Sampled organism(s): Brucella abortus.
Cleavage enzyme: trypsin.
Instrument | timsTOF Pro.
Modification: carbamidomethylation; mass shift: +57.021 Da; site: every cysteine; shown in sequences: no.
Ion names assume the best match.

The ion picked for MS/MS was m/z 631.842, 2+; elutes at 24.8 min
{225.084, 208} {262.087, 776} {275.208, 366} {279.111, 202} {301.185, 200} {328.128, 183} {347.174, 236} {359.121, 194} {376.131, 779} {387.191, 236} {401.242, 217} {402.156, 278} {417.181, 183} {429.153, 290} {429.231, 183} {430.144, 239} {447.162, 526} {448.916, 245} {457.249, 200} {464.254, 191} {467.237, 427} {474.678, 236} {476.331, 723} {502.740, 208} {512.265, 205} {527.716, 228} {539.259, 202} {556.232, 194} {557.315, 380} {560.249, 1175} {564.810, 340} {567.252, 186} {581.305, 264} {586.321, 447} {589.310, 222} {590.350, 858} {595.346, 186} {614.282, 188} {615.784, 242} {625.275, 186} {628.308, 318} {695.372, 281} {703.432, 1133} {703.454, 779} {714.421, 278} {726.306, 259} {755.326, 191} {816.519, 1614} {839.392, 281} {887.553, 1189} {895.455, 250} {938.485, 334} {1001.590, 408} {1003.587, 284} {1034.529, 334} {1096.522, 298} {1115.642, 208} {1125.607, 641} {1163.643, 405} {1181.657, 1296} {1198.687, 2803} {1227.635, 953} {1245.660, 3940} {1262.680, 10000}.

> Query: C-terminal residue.
K = lysine.

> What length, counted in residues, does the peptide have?
A total of 11 residues.

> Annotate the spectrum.
275.208 y2 +KK
590.350 y5 +DSI
703.432 y6 +L
816.519 y7 +L
887.553 y8 +A
1001.590 y9 +N
1115.642 y10 +N
262.087 b2 +M(ox)N
376.131 b3 +N
447.162 b4 +A
560.249 b5 +L
429.153 b4-18
430.144 b4-17
1262.680 precursor
429.231 internal LLDS

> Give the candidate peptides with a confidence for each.
M(ox)NNALLDSIKK, 99%

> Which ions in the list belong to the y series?
y2, y5, y6, y7, y8, y9 and y10.